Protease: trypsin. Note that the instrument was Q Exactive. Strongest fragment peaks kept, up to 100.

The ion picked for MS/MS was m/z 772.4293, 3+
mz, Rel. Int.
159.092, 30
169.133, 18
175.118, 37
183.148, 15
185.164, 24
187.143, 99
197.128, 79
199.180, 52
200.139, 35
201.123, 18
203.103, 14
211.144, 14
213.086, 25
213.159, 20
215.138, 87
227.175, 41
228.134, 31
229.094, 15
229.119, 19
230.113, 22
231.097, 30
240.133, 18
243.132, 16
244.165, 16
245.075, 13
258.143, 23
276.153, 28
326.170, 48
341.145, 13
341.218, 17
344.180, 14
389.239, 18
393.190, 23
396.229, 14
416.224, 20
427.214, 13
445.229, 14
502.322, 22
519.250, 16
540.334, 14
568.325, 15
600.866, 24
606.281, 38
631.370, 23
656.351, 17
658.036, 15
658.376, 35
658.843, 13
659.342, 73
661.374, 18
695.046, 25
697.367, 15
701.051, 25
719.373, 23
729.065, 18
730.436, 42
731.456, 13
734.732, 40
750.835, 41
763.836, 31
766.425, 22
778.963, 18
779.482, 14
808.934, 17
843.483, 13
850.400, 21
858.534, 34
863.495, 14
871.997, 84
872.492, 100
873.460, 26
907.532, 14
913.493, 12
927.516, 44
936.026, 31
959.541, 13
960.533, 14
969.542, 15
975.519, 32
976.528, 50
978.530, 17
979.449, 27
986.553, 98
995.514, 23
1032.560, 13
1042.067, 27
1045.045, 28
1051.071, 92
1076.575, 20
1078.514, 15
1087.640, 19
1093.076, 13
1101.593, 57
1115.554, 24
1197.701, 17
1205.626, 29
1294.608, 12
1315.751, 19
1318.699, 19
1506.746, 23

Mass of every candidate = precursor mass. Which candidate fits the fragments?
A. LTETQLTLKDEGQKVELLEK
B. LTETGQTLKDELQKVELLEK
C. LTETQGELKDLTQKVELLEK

C, sequence LTETQGELKDLTQKVELLEK. A count of matched b and y ions gives 14 for A, 15 for B and 21 for C.

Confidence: 99%
Fragment matches:
276.153: y2
389.239: y3
502.322: y4
631.370: y5
730.436: y6
858.534: y7
1087.640: y9
600.866: y10²⁺
1315.751: y11
658.376: y11²⁺
778.963: y13²⁺
843.483: y14²⁺
871.997: y15²⁺
936.026: y16²⁺
986.553: y17²⁺
658.036: y17³⁺
1051.071: y18²⁺
701.051: y18³⁺
1101.593: y19²⁺
734.732: y19³⁺
215.138: b2
344.180: b3
445.229: b4
1115.554: b10
258.143: y2-H2O
927.516: y16-NH3²⁺
1042.067: y18-H2O²⁺
1093.076: y19-NH3²⁺
197.128: b2-H2O
326.170: b3-H2O
427.214: b4-H2O
1076.575: b19-NH3²⁺
187.143: a2
766.425: p-H2O³⁺
199.180: internal LL-CO
201.123: internal DL-CO
203.103: internal TE-CO
213.086: internal TE-H2O
227.175: internal LL
229.119: internal DL
230.113: internal TQ
231.097: internal TE
243.132: internal EL
872.492: y15²⁺ M+1